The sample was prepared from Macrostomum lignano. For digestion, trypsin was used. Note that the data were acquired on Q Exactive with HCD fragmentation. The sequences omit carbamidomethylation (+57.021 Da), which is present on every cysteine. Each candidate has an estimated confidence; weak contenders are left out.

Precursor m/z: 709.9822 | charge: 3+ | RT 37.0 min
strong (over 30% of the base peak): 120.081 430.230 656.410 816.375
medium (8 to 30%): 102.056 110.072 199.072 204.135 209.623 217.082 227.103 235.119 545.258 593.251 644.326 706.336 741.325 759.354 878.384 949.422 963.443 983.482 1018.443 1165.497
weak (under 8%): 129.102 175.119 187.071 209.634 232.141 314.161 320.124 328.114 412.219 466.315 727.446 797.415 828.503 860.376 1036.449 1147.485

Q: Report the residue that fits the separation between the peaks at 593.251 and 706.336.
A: The residue matching the gap of 113.085 is leucine or isoleucine (L/I), residue mass 113.084.

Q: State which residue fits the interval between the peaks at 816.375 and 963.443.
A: Difference 147.068, in line with phenylalanine (F) (residue mass 147.068).

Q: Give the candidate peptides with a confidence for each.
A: {"HPPCTLGDASEFGDVDPEGK": "99%"}

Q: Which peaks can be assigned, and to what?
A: y2 = 204.135, y4 = 430.230, y5 = 545.258, y6 = 644.326, y7 = 759.354, y8 = 816.375, y9 = 963.443, b2 = 235.119, b5 = 593.251, b6 = 706.336, b8 = 878.384, b9 = 949.422, b10 = 1036.449, b11 = 1165.497, y1-H2O = 129.102, y4-H2O = 412.219, b3-H2O = 314.161, b8-H2O = 860.376, b10-H2O = 1018.443, b11-H2O = 1147.485, int DA = 187.071, int SE-H2O = 199.072, int SE = 217.082, int PE = 227.103, int FGD = 320.124, imm(E) = 102.056, imm(H) = 110.072, imm(F) = 120.081

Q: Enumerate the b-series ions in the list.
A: b2, b5, b6, b8, b9, b10 and b11.